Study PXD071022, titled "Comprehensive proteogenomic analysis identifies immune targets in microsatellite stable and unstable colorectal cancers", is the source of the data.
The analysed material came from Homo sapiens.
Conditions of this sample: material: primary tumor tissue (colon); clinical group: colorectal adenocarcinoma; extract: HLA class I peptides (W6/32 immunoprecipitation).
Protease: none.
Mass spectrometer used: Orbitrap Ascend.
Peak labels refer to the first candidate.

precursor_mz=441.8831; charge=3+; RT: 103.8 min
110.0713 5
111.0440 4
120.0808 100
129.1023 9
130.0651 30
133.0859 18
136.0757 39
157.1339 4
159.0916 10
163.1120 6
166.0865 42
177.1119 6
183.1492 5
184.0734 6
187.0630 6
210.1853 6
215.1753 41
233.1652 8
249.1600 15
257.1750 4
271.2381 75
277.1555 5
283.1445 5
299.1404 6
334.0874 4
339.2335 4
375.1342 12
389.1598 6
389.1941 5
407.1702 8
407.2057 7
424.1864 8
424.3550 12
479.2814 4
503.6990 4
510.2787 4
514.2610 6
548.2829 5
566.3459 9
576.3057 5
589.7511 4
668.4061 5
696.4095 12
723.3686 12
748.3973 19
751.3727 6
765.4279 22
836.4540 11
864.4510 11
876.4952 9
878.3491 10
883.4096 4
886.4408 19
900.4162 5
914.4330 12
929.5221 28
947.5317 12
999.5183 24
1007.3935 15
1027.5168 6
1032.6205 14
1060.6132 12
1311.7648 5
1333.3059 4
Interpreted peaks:
- y1 +F, 166.0865
- y6, 900.4162
- b2 +IY, 277.1555
- b6, 864.4510
- b7 +Y, 1027.5168
- b7++, 514.2610
- a2, 249.1600
- a6, 836.4540
- a7, 999.5183
- immonium H, 110.0713
- immonium F, 120.0808
- immonium Y, 136.0757
Rank 1: IYFHRFYMF (secure, 98%)
Precursor error: +0.3 ppm
Explained intensity: 32%
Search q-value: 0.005
Observed mass: 1322.627 Da
Residues the ladder does not order: I1-Y2, H4-F6